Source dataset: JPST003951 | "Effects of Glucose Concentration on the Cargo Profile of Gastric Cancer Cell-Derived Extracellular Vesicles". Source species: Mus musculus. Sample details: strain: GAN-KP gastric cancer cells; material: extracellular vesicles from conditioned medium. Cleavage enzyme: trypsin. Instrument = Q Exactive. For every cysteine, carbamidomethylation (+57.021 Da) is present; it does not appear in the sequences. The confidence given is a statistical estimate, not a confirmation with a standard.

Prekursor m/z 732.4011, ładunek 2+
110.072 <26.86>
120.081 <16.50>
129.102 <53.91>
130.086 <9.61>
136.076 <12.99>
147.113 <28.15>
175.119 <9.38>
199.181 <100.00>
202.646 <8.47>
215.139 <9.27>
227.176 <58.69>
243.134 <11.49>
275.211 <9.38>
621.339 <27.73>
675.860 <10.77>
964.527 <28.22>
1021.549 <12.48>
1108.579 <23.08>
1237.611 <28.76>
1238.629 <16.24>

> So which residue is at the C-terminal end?
That is lysine (K).

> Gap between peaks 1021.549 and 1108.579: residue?
The separation is 87.030, consistent with serine (S) at residue mass 87.032.

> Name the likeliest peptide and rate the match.
1. ILESGPFVSCVKK - 0.99

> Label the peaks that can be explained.
120.081 (imm. F) | 129.102 (y1-18) | 130.086 (y1-17) | 147.113 (y1) | 199.181 (a2) | 215.139 (internal-LE-28) | 227.176 (b2) | 243.134 (internal-LE) | 275.211 (y2) | 621.339 (y5) | 675.860 (y12(2+)) | 964.527 (y8) | 1021.549 (y9) | 1108.579 (y10)

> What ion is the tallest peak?
m/z 199.181 = a2; the first 2 residues (IL), charge 1+, minus CO.

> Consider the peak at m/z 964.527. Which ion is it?
m/z 964.527 = y8; the last 8 residues (PFVSCVKK), charge 1+.

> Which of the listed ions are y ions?
y1, y2, y5, y8, y9, y10 and y12.

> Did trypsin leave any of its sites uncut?
1, after K12.